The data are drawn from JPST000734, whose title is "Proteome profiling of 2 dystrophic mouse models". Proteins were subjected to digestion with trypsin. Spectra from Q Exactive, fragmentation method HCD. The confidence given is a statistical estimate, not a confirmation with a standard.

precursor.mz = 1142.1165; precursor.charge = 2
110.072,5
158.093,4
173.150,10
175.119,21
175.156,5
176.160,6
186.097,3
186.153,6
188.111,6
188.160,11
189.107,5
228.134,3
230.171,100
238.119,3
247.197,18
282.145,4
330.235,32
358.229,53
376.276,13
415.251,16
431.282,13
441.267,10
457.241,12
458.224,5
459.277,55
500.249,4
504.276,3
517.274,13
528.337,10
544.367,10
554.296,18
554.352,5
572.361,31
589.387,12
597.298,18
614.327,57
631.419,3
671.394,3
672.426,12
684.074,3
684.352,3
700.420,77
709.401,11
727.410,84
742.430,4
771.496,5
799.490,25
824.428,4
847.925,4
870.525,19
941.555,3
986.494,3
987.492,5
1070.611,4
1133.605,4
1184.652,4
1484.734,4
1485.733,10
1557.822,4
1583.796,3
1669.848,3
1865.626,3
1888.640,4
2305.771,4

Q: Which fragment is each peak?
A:
y1 +R	175.119
y5	517.274
y6 +P	614.327
y7 +L	727.410
y10 +GSD	986.494
y15	1484.734
y16 +V	1583.796
b1 +[+229.1629]-Q	358.229
b2 +T	459.277
b3 +L	572.361
b4 +Q	700.420
b5 +V	799.490
b6 +A	870.525
b7 +A	941.555
b8 +E	1070.611
b9 +N	1184.652
y1-NH3	158.093
y5-NH3	500.249
y6-NH3	597.298
y7-H2O	709.401
y8-H2O	824.428
y17-NH3 2+	847.925
b2-H2O	441.267
b3-H2O	554.352
a1	330.235
a2	431.282
a3	544.367
a4	672.426
a5	771.496
parent-NH3 2+	1133.605
int(QV)	228.134
int(PPS)	282.145
whole tag	230.171

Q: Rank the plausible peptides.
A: [+229.1629]-QTLQVAAENIGSDLPPSASR
Probability: 99%

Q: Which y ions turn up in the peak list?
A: y1, y5, y6, y7, y10, y15 and y16.

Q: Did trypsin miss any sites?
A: None present.